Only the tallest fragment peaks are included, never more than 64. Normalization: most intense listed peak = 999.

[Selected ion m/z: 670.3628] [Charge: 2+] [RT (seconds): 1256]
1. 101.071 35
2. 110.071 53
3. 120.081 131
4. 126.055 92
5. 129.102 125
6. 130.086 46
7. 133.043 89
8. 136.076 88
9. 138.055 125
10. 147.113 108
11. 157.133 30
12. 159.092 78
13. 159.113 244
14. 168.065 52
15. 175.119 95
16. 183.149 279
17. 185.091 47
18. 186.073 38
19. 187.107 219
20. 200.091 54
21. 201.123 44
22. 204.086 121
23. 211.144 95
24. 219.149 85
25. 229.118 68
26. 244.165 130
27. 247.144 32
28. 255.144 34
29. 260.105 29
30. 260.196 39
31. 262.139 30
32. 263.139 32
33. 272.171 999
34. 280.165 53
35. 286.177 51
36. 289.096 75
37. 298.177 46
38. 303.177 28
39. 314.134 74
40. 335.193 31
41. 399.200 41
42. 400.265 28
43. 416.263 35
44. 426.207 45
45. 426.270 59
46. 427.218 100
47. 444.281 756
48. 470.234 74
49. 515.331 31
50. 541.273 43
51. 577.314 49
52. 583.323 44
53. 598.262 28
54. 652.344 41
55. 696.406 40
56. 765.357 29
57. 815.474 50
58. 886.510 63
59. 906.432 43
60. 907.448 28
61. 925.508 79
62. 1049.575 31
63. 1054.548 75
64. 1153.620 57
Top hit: SVVETQLIAHDK
Reliability: high
Mods: none
Chemical formula: C58H98N16O20
Calculated mass: 1338.7143 Da
Precursor error: -2.4 ppm
Share of listed intensity explained: 24%
Backbone bonds with an ion: 9 of 11
Measured neutral mass: 1338.711 Da
Order taken from the database: S1-V2, T5-Q6
Interpreted peaks: 147.113 -> y1+; 262.139 -> y2+; 399.200 -> y3+; 470.234 -> y4+; 583.323 -> y5+; 696.406 -> y6+; 925.508 -> y8+; 1054.548 -> y9+; 1153.620 -> y10+; 577.314 -> y10++; 187.107 -> b2+; 286.177 -> b3+; 129.102 -> y1-H2O+; 130.086 -> y1-NH3+; 159.113 -> a2+; 426.270 -> internal QLIA; 101.071 -> imm. Q; 110.071 -> imm. H
Further peaks fit a co-eluting peptide: AGC(cam)YASNVVIQR (2+), giving 175.119 -> y1+; 289.096 -> b3+; 303.177 -> y2+; 416.263 -> y3+; 515.331 -> y4+; 815.474 -> y7+; 886.510 -> y8+; 1049.575 -> y9+

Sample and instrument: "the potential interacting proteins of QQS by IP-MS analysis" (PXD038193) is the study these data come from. The sample under study is from Arabidopsis thaliana. Digested with trypsin. The spectra come from LTQ, and fragmentation was by HCD.